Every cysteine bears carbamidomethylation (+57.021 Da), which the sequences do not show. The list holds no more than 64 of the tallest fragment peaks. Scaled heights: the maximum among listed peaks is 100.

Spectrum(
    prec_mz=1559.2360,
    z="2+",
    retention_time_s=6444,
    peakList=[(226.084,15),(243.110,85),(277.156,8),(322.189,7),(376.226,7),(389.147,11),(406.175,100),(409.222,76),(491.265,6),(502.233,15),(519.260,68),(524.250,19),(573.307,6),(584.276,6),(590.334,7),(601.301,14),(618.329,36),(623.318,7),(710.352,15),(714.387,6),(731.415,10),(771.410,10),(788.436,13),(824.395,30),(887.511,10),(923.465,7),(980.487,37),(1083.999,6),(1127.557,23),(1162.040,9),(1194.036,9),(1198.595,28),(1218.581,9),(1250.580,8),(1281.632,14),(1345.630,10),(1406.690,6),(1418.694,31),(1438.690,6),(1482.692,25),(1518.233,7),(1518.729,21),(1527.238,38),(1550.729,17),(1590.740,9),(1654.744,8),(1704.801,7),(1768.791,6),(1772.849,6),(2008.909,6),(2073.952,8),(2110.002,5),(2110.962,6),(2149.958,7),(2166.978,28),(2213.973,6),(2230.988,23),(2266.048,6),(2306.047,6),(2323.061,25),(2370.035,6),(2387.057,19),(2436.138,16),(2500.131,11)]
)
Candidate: NQYLVLGVGTNW(+3.99)NGDHM(+15.99)AFGVNSVDSFR
Est. probability: 85%
Mods: oxidation to kynurenine on W12 and oxidation on M17; Calculated mass: 3116.4410 Da; Mass error: +5.3 ppm; Intensity explained: 91%; Bond coverage: 21 of 27; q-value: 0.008; Order taken from the database: N1-Q2, G9-W12, G14-D15, F27-R28
Identified fragments:
226.084 → b2-NH3
243.110 → b2
277.156 → internal-YL
322.189 → y2
376.226 → internal-YLV
389.147 → b3-NH3
406.175 → b3
409.222 → y3
491.265 → a4
502.233 → b4-NH3
519.260 → b4
524.250 → y4
590.334 → a5
601.301 → b5-NH3
618.329 → b5
623.318 → y5
710.352 → y6
714.387 → b6-NH3
731.415 → b6
771.410 → b7-NH3
788.436 → b7
824.395 → y7
887.511 → b8
923.465 → y8
980.487 → y9
1127.557 → y10
1162.040 → y22-CH4SO 2+
1194.036 → y22 2+
1198.595 → y11
1218.581 → y23-CH4SO 2+
1250.580 → y23 2+
1281.632 → y12-CH4SO
1345.630 → y12
1418.694 → y13-CH4SO
1482.692 → y13
1527.238 → prec-CH4SO 2+
1550.729 → prec-NH3 2+
1590.740 → y15-CH4SO
1654.744 → y15
1768.791 → y16
1772.849 → b16
2008.909 → y18-CH4SO
2166.978 → y20-CH4SO
2230.988 → y20
2266.048 → y21-CH4SO
2323.061 → y22-CH4SO
2370.035 → y22-NH3
2387.057 → y22
2436.138 → y23-CH4SO
2500.131 → y23

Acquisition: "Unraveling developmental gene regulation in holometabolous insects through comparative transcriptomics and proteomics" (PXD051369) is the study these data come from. Biological source: Bombyx mori. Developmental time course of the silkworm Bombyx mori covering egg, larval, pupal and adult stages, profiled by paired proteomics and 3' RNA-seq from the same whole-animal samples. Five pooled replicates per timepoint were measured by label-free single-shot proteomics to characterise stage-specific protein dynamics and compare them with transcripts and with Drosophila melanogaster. Experimental condition: material: whole animal; time: egg, freshly laid (white); stage: egg. Enzyme used for proteolysis: trypsin. MS/MS on Orbitrap Exploris 480, fragmentation by HCD.